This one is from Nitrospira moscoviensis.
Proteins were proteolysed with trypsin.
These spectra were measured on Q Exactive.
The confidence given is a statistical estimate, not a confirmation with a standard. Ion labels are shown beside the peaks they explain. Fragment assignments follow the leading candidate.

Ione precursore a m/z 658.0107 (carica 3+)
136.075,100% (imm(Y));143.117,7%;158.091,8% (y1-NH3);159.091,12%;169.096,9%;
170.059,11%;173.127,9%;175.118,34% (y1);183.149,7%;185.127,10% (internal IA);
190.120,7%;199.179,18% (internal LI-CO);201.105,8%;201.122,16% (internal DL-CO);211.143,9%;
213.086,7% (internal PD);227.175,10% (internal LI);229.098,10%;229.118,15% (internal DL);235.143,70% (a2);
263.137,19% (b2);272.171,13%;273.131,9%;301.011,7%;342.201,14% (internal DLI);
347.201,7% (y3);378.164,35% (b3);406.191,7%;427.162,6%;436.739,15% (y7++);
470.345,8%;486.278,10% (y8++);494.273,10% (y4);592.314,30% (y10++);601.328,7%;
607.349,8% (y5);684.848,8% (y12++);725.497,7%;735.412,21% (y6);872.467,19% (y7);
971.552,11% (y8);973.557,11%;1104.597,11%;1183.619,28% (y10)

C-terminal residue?
Arginine, R.

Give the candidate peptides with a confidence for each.
YVDLIANPDVHQIFATR (99%)

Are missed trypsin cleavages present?
Missed cleavages: none.

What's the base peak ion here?
Identity of m/z 136.075: imm(Y) - the immonium ion of tyrosine.